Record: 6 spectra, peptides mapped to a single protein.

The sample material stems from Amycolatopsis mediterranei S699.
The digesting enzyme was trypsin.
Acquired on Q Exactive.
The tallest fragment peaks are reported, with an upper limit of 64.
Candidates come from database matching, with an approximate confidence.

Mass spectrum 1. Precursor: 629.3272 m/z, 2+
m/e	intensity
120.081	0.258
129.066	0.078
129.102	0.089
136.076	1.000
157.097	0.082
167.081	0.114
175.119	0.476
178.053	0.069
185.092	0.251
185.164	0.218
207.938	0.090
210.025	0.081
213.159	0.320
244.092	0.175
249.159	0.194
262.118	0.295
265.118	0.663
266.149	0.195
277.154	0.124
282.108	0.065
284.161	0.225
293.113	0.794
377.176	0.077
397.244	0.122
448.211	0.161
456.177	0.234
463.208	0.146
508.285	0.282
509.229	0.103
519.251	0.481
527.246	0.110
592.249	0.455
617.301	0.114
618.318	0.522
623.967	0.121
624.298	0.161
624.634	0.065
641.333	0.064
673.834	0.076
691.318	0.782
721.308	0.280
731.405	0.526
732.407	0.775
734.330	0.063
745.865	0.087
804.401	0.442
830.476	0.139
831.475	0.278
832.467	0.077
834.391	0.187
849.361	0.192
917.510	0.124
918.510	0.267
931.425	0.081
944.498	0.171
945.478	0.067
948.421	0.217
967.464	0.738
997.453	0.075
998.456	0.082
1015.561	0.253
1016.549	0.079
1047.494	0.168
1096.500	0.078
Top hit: AGDPSVLVAASDR - high
Peak annotations:
ion	m/z
b2	129.066
y1	175.119
b3	244.092
y3	377.176
y4	448.211
b6-H2O	509.229
y5	519.251
b6	527.246
y6	618.318
y7	731.405
y8	830.476
y9	917.510

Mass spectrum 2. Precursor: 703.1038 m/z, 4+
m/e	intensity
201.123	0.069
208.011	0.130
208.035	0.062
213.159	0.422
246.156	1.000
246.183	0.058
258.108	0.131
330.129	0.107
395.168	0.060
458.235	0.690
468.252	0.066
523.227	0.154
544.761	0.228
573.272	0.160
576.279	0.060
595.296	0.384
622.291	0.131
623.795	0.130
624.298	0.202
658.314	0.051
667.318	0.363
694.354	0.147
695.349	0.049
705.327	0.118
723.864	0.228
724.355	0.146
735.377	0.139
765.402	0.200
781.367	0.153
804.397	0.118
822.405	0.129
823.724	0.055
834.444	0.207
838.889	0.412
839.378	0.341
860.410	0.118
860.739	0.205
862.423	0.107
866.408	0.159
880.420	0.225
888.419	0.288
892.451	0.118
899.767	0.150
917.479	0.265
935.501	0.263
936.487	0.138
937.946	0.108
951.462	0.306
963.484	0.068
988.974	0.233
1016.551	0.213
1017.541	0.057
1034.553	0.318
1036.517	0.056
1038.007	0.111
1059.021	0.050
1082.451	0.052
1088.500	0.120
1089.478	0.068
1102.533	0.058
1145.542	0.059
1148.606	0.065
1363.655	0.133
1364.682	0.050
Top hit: LVEAGHQVTVVDDLSTGHADAVHPDAR - high
Peak annotations:
ion	m/z
int VT	201.123
b2	213.159
y2	246.156
int EAG	258.108
int VDD	330.129
int EAGH	395.168
y4	458.235
b9++	468.252
y10++	544.761
y11++	573.272
y5	595.296
y12++	623.795
y13-H2O++	658.314
y13++	667.318
y6	694.354
y14++	723.864
b7	735.377
y7	765.402
y15++	781.367
b8	834.444
y16++	838.889
y8-H2O	862.423
y25+++	866.408
y8	880.420
y17++	888.419
b9-H2O	917.479
b9	935.501
y18++	937.946
y9	951.462
b10-H2O	1016.551
b10-NH3	1017.541
b10	1034.553
y20++	1038.007
y11	1145.542

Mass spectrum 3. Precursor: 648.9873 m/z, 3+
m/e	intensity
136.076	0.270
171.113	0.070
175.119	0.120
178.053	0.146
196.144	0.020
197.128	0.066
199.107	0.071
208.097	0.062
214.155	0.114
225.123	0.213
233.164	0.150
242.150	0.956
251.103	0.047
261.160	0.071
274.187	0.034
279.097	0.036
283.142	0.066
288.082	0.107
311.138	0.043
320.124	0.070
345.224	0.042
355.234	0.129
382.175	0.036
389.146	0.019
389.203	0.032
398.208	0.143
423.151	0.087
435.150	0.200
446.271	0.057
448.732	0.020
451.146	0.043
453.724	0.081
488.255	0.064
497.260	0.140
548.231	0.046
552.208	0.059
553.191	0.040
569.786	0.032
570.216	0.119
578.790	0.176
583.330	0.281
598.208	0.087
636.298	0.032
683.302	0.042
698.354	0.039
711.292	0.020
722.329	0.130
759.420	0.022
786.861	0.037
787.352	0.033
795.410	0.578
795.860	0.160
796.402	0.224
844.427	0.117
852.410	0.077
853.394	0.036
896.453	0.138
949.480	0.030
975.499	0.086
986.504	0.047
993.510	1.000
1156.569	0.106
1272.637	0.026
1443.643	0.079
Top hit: IQIFGDDYPTPDHTAVR - high
Peak annotations:
ion	m/z
immonium Y	136.076
int AV	171.113
y1	175.119
int PT	199.107
a2	214.155
b2-NH3	225.123
int IF-CO	233.164
b2	242.150
int DY-CO	251.103
int IF	261.160
y2	274.187
int DY	279.097
int GDD	288.082
int FGD	320.124
y3	345.224
b3	355.234
y7-H2O++	389.203
y7++	398.208
int FGDD	435.150
y4	446.271
y8++	448.732
int GDDY	451.146
y9-H2O++	488.255
y9++	497.260
y10-H2O++	569.786
y10++	578.790
y5	583.330
y11++	636.298
y6	698.354
y13++	722.329
y14-H2O++	786.861
y14-NH3++	787.352
y7	795.410
y14++	795.860
y15++	852.410
y8	896.453
y9-H2O	975.499
y9	993.510
y10	1156.569
y13	1443.643

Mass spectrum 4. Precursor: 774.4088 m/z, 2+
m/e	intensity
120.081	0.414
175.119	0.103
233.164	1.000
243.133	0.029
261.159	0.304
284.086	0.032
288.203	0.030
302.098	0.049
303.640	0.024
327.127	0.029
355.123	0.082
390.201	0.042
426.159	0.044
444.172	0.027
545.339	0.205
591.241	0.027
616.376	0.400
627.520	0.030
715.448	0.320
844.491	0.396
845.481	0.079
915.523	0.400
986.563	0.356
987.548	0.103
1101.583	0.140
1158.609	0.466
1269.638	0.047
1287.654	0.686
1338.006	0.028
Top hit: FIEGDAAEVAGSLLR - high
Peak annotations:
ion	m/z
immonium F	120.081
y1	175.119
a2	233.164
int IE	243.133
b2	261.159
int EGD-H2O	284.086
y2	288.203
int EGD	302.098
b3	390.201
y5	545.339
y6	616.376
y7	715.448
y8	844.491
y9	915.523
y10	986.563
y11	1101.583
y12	1158.609
y13-H2O	1269.638
y13	1287.654

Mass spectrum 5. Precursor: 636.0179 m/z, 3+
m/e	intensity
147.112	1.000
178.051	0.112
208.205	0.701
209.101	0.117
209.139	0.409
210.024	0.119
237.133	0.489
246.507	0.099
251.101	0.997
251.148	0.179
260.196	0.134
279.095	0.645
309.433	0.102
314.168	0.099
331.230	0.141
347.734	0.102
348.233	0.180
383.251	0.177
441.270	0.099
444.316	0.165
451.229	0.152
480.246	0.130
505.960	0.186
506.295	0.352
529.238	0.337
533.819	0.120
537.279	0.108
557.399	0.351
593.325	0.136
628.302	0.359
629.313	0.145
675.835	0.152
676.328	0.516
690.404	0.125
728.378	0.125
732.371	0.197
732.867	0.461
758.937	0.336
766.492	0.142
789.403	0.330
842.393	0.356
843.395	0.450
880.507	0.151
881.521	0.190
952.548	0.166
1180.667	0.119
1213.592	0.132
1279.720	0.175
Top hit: DYIHVVDLADAHLLALK - high
Peak annotations:
ion	m/z
y1	147.112
a2	251.101
y2	260.196
b2	279.095
int VVD	314.168
y3	331.230
y6++	347.734
y7++	383.251
y4	444.316
int HVVD	451.229
b4	529.238
y5	557.399
b5	628.302
b7	842.393
y8	880.507

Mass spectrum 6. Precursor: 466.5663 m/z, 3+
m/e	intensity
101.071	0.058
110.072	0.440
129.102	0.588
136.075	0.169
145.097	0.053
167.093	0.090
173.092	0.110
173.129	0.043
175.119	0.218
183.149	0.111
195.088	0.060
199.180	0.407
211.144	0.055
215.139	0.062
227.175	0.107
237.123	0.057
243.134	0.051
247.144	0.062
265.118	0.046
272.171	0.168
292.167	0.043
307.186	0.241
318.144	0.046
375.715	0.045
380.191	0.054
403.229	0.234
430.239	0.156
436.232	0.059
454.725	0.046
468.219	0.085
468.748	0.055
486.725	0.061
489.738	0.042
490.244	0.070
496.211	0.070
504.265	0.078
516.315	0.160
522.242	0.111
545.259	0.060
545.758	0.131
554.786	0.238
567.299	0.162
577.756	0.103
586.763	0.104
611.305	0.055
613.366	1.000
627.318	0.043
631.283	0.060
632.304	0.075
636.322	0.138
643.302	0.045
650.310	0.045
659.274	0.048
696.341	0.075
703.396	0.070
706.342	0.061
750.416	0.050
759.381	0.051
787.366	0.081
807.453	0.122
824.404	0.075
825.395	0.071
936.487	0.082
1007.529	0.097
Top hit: LLEAM[Oxidation]QEHGTPR - high
Peak annotations:
ion	m/z
immonium Q	101.071
immonium H	110.072
y1	175.119
a2	199.180
b2	227.175
y2	272.171
y4	430.239
y5	567.299
y6	696.341
y7	824.404
Another precursor seems to contribute: KYTAEGHPIVER (3+), giving b2 292.167, y3 403.229, y4 516.315, y5 613.366, b6 650.310, y8 936.487, y9 1007.529

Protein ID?
UDP-glucose 4-epimerase (RAM_12280, A0A9R0U7S7).

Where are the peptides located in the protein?
LVEAGHQVTVVDDLSTGHADAVHPDAR (27-53), FIEGDAAEVAGSLLR (54-68), LLEAMQEHGTPR (104-115), IQIFGDDYPTPDHTAVR (207-223), DYIHVVDLADAHLLALK (224-240), AGDPSVLVAASDR (284-296).

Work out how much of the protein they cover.
Coverage = 101/326 residues = 31%.